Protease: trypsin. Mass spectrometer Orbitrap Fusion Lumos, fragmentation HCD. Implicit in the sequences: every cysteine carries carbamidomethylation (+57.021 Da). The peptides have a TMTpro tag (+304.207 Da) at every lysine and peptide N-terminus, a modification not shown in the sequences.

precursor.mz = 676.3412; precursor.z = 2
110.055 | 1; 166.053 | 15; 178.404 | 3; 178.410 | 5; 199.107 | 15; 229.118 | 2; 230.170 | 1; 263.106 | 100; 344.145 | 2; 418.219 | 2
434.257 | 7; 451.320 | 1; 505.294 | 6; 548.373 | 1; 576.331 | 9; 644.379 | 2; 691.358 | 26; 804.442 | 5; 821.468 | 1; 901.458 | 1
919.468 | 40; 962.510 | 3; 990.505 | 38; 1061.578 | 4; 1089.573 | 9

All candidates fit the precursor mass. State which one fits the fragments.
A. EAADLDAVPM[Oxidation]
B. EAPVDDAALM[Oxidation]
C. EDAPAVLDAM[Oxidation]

A fits best. How many b and y ions does each candidate match? 10 for A, 3 for B and 2 for C.

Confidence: 99%
Fragment annotation: 166.053 y1; 263.106 y2; 434.257 b1; 505.294 b2; 576.331 b3; 691.358 b4; 804.442 b5; 919.468 b6; 990.505 b7; 1089.573 b8; 199.107 y2-64; 901.458 b6-18; 962.510 a7; 1061.578 a8; 229.118 internal DL; 344.145 internal DLD